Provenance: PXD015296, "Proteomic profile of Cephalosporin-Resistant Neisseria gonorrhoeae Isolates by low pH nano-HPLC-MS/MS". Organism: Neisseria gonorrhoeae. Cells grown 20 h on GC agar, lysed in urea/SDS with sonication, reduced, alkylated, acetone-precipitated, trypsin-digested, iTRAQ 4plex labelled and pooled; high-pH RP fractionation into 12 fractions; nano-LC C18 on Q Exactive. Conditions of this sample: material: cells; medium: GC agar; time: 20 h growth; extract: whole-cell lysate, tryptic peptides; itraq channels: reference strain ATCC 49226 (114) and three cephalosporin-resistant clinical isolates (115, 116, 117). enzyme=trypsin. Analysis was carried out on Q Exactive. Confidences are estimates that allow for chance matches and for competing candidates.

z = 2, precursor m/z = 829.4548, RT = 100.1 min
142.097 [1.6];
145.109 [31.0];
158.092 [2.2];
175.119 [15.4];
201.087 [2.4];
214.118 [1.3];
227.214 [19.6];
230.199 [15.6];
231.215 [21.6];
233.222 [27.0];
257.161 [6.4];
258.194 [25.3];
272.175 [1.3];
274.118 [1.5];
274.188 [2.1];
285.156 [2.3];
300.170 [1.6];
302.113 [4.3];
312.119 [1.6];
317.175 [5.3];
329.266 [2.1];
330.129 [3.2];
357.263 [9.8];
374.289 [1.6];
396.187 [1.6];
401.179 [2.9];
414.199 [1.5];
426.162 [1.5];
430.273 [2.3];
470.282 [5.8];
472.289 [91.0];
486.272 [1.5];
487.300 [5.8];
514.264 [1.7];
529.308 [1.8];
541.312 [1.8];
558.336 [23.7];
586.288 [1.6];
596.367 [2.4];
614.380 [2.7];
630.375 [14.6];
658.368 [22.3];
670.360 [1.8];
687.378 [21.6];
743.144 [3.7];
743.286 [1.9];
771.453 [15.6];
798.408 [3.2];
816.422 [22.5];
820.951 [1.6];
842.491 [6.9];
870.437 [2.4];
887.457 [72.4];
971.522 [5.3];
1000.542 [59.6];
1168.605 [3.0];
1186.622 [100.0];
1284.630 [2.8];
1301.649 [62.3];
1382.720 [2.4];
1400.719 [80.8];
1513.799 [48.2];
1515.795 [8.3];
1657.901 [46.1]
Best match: [iTRAQ4plex]-IVDWLAEEAGGVVR
Assignment confidence: very strong, 99%
Theoretical neutral mass: 1656.8957 Da
Precursor error: -0.4 ppm
Explained intensity: 82%
Backbone bonds with an ion: 12 of 13
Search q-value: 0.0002
Protein's organism: Neisseria gonorrhoeae
Order not shown by the fragments: G11-V12
Assignments:
mz,ion
175.119,y1
274.188,y2
430.273,y4
487.300,y5
558.336,y6
687.378,y7
816.422,y8
887.457,y9
1000.542,y10
1186.622,y11
1301.649,y12
1400.719,y13
258.194,b1
357.263,b2
472.289,b3
658.368,b4
771.453,b5
842.491,b6
158.092,y1-NH3
257.161,y2-NH3
541.312,y6-NH3
798.408,y8-H2O
870.437,y9-NH3
1168.605,y11-H2O
1284.630,y12-NH3
1382.720,y13-H2O
230.199,a1
329.266,a2
630.375,a4
1657.901,parent
201.087,int AE
214.118,int GGV
272.175,int WL-CO
274.118,int DW-CO
285.156,int AGGV
300.170,int WL
302.113,int DW
312.119,int AEE-H2O
330.129,int AEE
514.264,int VDWL
145.109,whole tag